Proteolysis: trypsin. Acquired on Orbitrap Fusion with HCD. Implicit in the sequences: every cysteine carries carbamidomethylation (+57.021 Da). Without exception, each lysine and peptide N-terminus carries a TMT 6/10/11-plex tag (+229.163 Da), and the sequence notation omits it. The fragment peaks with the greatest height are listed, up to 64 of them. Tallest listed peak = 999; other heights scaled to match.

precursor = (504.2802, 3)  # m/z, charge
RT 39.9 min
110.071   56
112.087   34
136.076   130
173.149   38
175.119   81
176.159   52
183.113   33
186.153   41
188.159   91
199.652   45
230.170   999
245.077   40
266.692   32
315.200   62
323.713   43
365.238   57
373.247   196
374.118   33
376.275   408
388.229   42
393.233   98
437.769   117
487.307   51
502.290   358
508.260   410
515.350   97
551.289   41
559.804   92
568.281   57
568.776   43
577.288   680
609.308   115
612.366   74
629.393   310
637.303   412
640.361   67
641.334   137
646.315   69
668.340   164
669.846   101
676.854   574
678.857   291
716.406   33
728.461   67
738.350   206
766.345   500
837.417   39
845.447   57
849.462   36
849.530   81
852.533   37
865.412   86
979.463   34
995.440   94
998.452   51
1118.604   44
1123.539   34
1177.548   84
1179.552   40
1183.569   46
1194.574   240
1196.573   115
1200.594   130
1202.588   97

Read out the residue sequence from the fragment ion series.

In neutral form, the 3+ precursor at m/z 504.2802 has a mass of 1509.819 Da.

Reading from the N-terminal end, the b series starts at a proton (1.007):
b1 393.233: +392.226 = Y with the terminal +229.16
b2 508.260: +115.027 = D
b3 637.303: +129.043 = E
b4 766.345: +129.042 = E
b5 865.412: +99.067 = V
b6 979.463: +114.051 = N
Interval from the last b ion to the full peptide (MH+ less H2O): 513.35 = possibly K(+229.16) + R (order not shown)

From these steps alone: YDEEVN{513.35}.

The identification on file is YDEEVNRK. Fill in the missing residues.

RK[TMT6plex] weighs 513.359, for the gap of 513.35.
Total: 1509.819 Da calculated, 1509.819 Da from the precursor.

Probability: 0.99
Interpreted peaks:
112.087	imm(R-NH3)
136.076	imm(Y)
230.170	tag ion
245.077	DE internal
266.692	y2++
315.200	y3-NH3++
323.713	y3++
365.238	a1
373.247	y4++
374.118	DEE internal
376.275	y1
393.233	b1
437.769	y5++
502.290	y6++
508.260	b2
515.350	y2-NH3
551.289	y7-NH3++
559.804	y7++
568.281	b7++
609.308	a3
629.393	y3-NH3
637.303	b3
728.461	y4-NH3
738.350	a4
766.345	b4
837.417	a5
865.412	b5
979.463	b6
1118.604	y7